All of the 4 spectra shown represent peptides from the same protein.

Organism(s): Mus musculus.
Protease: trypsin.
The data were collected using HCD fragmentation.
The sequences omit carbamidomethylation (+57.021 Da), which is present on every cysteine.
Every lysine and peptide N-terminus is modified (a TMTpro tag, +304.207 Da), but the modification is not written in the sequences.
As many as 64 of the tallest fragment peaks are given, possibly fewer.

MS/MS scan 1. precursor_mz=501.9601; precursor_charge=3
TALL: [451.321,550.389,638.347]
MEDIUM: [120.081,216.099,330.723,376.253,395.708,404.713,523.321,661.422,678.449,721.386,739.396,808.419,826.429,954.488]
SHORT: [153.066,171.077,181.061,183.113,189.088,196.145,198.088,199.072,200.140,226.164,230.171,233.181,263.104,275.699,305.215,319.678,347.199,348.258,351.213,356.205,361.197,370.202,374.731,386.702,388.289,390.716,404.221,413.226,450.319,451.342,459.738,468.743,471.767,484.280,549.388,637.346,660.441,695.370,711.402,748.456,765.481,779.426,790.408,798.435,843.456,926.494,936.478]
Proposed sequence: AFDTSQVK (confidence 0.99)
Peak assignments: 120.081 immonium F, 171.077 internal TS-H2O, 189.088 internal TS, 198.088 internal SQ-H2O, 216.099 internal SQ, 226.164 y1++, 263.104 internal FD, 275.699 y2++, 305.215 tag ion, 348.258 a1, 374.731 y4-NH3++, 376.253 b1, 451.321 y1, 523.321 b2, 550.389 y2, 638.347 b3, 660.441 y3-H2O, 661.422 y3-NH3, 678.449 y3, 711.402 a4, 721.386 b4-H2O, 739.396 b4, 748.456 y4-NH3, 765.481 y4, 798.435 a5, 808.419 b5-H2O, 826.429 b5, 926.494 a6, 936.478 b6-H2O, 954.488 b6

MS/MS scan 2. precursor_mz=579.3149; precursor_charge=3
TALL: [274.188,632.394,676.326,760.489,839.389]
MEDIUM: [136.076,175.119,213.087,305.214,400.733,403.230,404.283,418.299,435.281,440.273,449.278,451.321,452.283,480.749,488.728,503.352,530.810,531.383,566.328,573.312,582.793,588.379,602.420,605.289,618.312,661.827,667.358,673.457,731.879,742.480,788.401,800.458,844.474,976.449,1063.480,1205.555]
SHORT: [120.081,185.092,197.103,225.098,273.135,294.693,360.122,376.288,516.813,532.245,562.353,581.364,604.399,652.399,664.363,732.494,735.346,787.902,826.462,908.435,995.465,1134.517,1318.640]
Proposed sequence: LLAASHYASDEVR (confidence 0.99)
Peak assignments: 136.076 immonium Y, 175.119 y1, 197.103 internal SH-CO, 225.098 internal SH, 274.188 y2, 305.214 tag ion, 403.230 y3, 418.299 b1, 440.273 b6-H2O++, 449.278 b6++, 488.728 y8++, 530.810 b7++, 531.383 b2, 532.245 y9++, 566.328 b8++, 573.312 parent-H2O+++, 602.420 b3, 605.289 y5, 667.358 b10++, 673.457 b4, 676.326 y6, 731.879 b11++, 732.494 a5, 742.480 b5-H2O, 760.489 b5, 839.389 y7, 976.449 y8, 1063.480 y9, 1134.517 y10, 1205.555 y11, 1318.640 y12

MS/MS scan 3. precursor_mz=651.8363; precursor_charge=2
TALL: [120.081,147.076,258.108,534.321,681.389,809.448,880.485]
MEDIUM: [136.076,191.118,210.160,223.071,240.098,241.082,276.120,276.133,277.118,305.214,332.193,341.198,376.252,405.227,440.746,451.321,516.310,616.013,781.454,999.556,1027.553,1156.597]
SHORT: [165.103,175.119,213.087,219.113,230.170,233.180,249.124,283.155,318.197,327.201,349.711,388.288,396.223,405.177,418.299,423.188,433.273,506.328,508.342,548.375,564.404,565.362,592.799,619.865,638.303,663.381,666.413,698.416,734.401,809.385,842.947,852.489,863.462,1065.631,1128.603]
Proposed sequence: AGTFQAFEQ (confidence 0.99)
Peak assignments: 120.081 immonium F, 147.076 y1, 191.118 internal AF-CO, 219.113 internal AF, 249.124 internal TF, 258.108 y2-H2O, 276.120 y2, 276.133 internal FQ, 277.118 internal FE, 305.214 tag ion, 376.252 b1, 405.177 y3-H2O, 423.188 y3, 433.273 b2, 506.328 a3, 516.310 b3-H2O, 534.321 b3, 663.381 b4-H2O, 681.389 b4, 781.454 a5, 809.448 b5, 852.489 a6, 863.462 b6-NH3, 880.485 b6, 999.556 a7, 1027.553 b7, 1128.603 a8, 1156.597 b8

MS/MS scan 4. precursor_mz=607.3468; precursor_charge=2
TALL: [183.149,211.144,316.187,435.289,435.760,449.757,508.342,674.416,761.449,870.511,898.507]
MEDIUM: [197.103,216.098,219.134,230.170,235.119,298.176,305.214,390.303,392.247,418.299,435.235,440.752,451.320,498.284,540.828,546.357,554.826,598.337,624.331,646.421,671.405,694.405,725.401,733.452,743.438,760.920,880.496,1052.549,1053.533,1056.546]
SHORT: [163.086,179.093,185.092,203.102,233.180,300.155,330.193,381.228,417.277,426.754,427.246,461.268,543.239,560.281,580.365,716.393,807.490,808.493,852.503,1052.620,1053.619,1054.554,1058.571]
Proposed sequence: LQQSHPLS (confidence 0.99)
Peak assignments: 183.149 internal PL-CO, 211.144 internal PL, 216.098 internal QS, 219.134 y2, 235.119 internal HP, 298.176 y3-H2O, 305.214 tag ion, 316.187 y3, 390.303 a1, 418.299 b1, 435.235 y4-H2O, 440.752 b5-H2O++, 449.757 b5++, 498.284 b6++, 546.357 b2, 554.826 b7++, 598.337 parent-H2O++, 646.421 a3, 674.416 b3, 733.452 a4, 743.438 b4-H2O, 761.449 b4, 870.511 a5, 880.496 b5-H2O, 898.507 b5

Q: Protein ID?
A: Spectrin alpha chain, non-erythrocytic 1 (Sptan1, P16546).